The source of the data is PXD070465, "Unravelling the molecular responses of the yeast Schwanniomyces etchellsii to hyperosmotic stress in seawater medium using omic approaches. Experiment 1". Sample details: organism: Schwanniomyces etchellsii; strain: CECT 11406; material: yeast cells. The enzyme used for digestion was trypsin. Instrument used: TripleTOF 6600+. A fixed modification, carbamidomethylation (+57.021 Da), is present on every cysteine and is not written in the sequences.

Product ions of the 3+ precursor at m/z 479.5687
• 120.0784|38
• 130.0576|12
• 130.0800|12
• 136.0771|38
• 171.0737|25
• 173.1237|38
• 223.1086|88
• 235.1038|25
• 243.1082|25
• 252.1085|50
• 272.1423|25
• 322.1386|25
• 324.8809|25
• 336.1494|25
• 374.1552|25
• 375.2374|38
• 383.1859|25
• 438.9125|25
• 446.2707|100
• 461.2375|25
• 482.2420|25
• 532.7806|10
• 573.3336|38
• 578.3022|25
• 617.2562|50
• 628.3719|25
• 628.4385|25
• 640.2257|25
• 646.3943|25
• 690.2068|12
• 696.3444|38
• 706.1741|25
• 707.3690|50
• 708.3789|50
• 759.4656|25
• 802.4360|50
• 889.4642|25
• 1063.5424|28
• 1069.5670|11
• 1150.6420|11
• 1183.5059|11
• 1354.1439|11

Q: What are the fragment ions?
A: 446.2707: y4, 617.2562: b6-H2O, 802.4360: y7, 136.0771: imm Y, 375.2374: y3, 235.1038: b2, 336.1494: b3, 889.4642: y8

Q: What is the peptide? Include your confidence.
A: {"AYTPDSPCVAISR": "probable, 90%"}

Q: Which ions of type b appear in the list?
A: b2 and b3.

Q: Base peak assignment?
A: That peak, m/z 446.2707, is y4: the last 4 residues (AISR), charge 1+.